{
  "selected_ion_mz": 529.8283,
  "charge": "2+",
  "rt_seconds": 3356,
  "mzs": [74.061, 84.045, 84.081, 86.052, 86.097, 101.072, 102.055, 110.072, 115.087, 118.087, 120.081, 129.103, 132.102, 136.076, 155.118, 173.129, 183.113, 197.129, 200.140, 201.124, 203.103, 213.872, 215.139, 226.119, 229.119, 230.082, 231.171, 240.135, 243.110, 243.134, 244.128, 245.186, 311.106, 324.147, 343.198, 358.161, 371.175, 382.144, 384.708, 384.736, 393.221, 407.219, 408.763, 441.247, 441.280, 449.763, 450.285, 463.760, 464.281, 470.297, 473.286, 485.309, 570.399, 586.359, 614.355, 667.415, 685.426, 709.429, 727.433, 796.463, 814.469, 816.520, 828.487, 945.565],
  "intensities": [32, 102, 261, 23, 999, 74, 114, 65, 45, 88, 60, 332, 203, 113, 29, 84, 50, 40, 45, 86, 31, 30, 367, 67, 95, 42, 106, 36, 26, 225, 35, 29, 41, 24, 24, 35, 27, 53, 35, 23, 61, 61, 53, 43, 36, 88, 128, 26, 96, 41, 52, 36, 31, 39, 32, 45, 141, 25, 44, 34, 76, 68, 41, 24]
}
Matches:
1) LEDKKITVL | medium
2) LEKKVESLL | very low
Precursor neutral mass: 1057.642 Da
Peaks accounted for for the leading candidate: 86.097 -> Imm-L/I, 215.139 -> a2, 84.081 -> Imm-K-NH3, 243.134 -> b2, 132.102 -> y1, 102.055 -> Imm-E, 231.171 -> y2, 84.045 -> Imm-E-H2O, 464.281 -> b8++, 201.124 -> int(TV), 173.129 -> int(TV-CO), 816.520 -> y7, 408.763 -> y7++, 473.286 -> y8++, 183.113 -> int(TV-H2O), 727.433 -> b6, 828.487 -> b7, 586.359 -> a5, 485.309 -> int(DKKI), 244.128 -> int(DK), 358.161 -> b3, 74.061 -> Imm-T, 614.355 -> b5, 709.429 -> b6-H2O, 945.565 -> y8

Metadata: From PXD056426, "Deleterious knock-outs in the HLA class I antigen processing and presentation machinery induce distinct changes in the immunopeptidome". Taxon: Homo sapiens. Recorded for this sample: strain: HAP1; material: cultured cells; extract: HLA class I immunopeptides (W6/32 immunoprecipitation). These peptides were analyzed without prior protease digestion. The instrument was Q Exactive HF, and the fragmentation method was HCD.